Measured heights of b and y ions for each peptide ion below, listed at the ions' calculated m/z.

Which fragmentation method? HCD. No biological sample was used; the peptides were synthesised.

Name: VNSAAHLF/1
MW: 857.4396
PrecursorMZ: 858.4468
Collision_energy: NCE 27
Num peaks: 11
214.119 2 b2
279.170 3 y2
372.188 2 b4
416.229 57 y3
443.225 9 b5
487.266 13 y4
558.303 5 y5
580.284 100 b6
645.336 12 y6
693.368 99 b7
759.378 6 y7

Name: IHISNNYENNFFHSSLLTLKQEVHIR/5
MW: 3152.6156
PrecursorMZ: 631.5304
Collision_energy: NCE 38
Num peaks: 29
175.119 38 y1
251.150 100 b2
288.203 11 y2
340.180 5 b6++
364.234 43 b3
425.262 20 y3
451.266 9 b4
455.267 11 y7++
511.809 2 y8++
524.330 27 y4
562.333 6 y9++
565.309 15 b5
618.875 2 y10++
652.367 2 y16+++
653.373 31 y5
675.417 2 y11++
679.352 32 b6
690.381 2 y17+++
762.449 7 y13++
781.432 57 y6
830.978 6 y14++
842.416 5 b7
904.513 4 y15++
909.526 34 y7
1022.611 12 y8
1123.658 12 y9
1236.742 8 y10
1436.858 3 y12
1523.890 2 y13

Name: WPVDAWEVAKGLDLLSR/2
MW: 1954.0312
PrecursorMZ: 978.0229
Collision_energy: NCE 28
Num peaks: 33
175.119 11 y1
262.151 10 y2
284.139 14 b2
375.235 6 y3
383.208 32 b3
488.319 57 y4
498.235 27 b4
569.272 31 b5
600.851 2 y11++
603.346 11 y5
693.891 7 y12++
716.430 9 y6
729.409 24 y13++
755.351 17 b6
773.452 72 y7
786.923 24 y14++
836.457 23 y15++
884.394 20 b7
884.983 100 y16++
901.547 33 y8
972.584 71 y9
983.462 18 b8
1054.499 9 b9
1071.652 44 y10
1182.594 18 b10
1200.695 42 y11
1239.616 4 b11
1352.700 5 b12
1386.774 28 y12
1457.811 17 y13
1467.727 13 b13
1572.838 14 y14
1671.906 8 y15

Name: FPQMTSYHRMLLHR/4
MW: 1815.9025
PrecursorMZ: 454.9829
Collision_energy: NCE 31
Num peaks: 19
156.593 2 y2++
175.119 70 y1
245.128 6 b2
312.178 20 y2
321.520 6 y7+++
373.187 4 b3
375.875 5 y8+++
404.885 3 y9+++
413.247 18 y6++
425.262 13 y3
438.568 12 y10+++
481.777 68 y7++
557.285 41 y13+++
563.309 39 y8++
606.825 63 y9++
657.348 95 y10++
669.386 6 y5
722.869 100 y11++
786.898 46 y12++

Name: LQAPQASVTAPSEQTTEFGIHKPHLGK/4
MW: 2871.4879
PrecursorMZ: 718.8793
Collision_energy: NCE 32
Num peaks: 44
147.113 12 y1
159.113 6 y3++
204.134 8 y2
242.150 52 b2
313.187 27 b3
317.218 14 y3
408.746 5 y7++
410.240 3 b4
454.277 7 y4
493.798 2 y9++
538.298 14 b5
551.330 59 y5
567.333 7 y10++
609.336 25 b6
631.854 2 y11++
635.999 47 y17+++
659.678 5 y18+++
679.425 10 y6
682.378 9 y12++
696.367 23 b7
726.383 3 y20+++
732.902 13 y13++
795.436 10 b8
796.931 10 y14++
816.484 16 y7
854.110 1 y24+++
861.452 15 y15++
890.461 4 b25+++
896.484 11 b9
904.968 23 y16++
929.568 1 y8
953.495 100 y17++
967.521 4 b10
986.589 11 y9
989.013 13 y18++
1039.537 13 y19++
1089.071 2 y20++
1132.587 2 y21++
1133.658 10 y10
1168.106 2 y22++
1262.700 5 y11
1363.748 4 y12
1464.796 5 y13
1592.854 2 y14

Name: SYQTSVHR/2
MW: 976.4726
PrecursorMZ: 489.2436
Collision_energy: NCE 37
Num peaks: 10
175.119 51 y1
249.643 2 y4++
251.103 17 b2
312.178 27 y2
379.161 5 b3
411.246 14 y3
498.278 47 y4
599.326 100 y5
727.385 85 y6
890.448 3 y7

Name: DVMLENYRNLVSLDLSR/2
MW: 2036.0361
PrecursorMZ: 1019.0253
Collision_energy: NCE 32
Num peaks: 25
175.119 32 y1
215.103 17 b2
262.151 7 y2
346.143 27 b3
375.235 100 y3
459.227 6 b4
490.262 11 y4
603.346 4 y5
668.373 6 y11++
690.378 17 y6
725.394 32 y12++
789.446 9 y7
846.457 4 y14++
902.531 8 y8
911.978 4 y15++
961.512 74 y16++
1016.573 18 y9
1021.477 8 b8
1248.604 5 b10
1347.673 8 b11
1434.705 5 b12
1547.789 8 b13
1662.816 54 b14
1775.900 3 b15
1862.932 5 b16

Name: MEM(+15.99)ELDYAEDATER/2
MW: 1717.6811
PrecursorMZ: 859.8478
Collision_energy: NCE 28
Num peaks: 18
175.119 15 y1
261.090 15 b2
304.162 3 y2
405.209 7 y3
408.126 24 b3
476.246 21 y4
537.168 24 b4
591.273 18 y5
650.252 8 b5
720.316 27 y6
729.806 4 y12++
765.279 8 b6
791.353 53 y7
954.416 59 y8
1069.443 100 y9
1182.527 45 y10
1311.570 34 y11
1458.605 7 y12

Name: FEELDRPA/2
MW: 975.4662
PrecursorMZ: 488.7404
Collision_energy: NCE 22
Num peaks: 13
187.108 7 y2
277.118 60 b2
343.209 5 y3
350.685 2 y6++
406.161 16 b3
415.206 3 y7++
458.236 19 y4
519.245 5 b4
571.320 29 y5
634.272 2 b5
700.362 100 y6
790.373 7 b6
829.405 15 y7

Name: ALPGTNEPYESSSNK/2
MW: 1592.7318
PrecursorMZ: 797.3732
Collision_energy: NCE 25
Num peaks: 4
185.128 1 b2
705.313 100 y13++
911.411 5 y8
1409.618 3 y13

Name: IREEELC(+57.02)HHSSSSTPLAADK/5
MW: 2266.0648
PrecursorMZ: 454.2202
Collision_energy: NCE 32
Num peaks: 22
147.113 62 y1
262.140 41 y2
307.679 15 y6++
333.177 32 y3
404.214 100 y4
431.200 5 b10+++
460.210 13 b11+++
489.221 14 b12+++
517.298 23 y5
528.278 8 b4
602.780 14 b9++
614.351 13 y6
646.296 16 b10++
657.320 17 b5
669.326 4 y13++
689.812 7 b11++
733.328 14 b12++
770.404 6 b6
776.844 9 b13++
827.368 6 b14++
930.435 5 b7
1067.494 8 b8

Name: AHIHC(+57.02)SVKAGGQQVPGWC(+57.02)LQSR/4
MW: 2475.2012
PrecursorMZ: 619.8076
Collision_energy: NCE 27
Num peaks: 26
175.119 1 y1
209.103 5 b2
262.151 2 y2
322.187 4 b3
390.210 3 y3
416.208 10 b12+++
425.205 2 y6++
458.895 22 b13+++
491.918 2 b14+++
502.243 58 y8++
503.294 4 y4
551.777 2 y9++
559.780 1 b11++
605.302 2 b17+++
623.809 22 b12++
663.324 11 y5
679.835 8 y11++
687.838 66 b13++
737.373 26 b14++
805.377 9 b7
814.410 5 b16++
849.404 5 y6
906.425 11 y7
907.449 5 b17++
987.465 1 b18++
1003.478 100 y8

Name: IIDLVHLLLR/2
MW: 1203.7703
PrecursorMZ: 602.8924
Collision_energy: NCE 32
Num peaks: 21
175.119 11 y1
227.175 22 b2
288.203 7 y2
326.219 16 y5++
342.202 60 b3
375.753 7 y6++
401.287 12 y3
432.295 12 y7++
455.286 12 b4
489.808 34 y8++
514.371 22 y4
546.350 32 y9++
554.355 3 b5
651.430 83 y5
691.414 9 b6
750.498 44 y6
804.498 6 b7
863.583 19 y7
917.582 3 b8
978.609 100 y8
1091.693 10 y9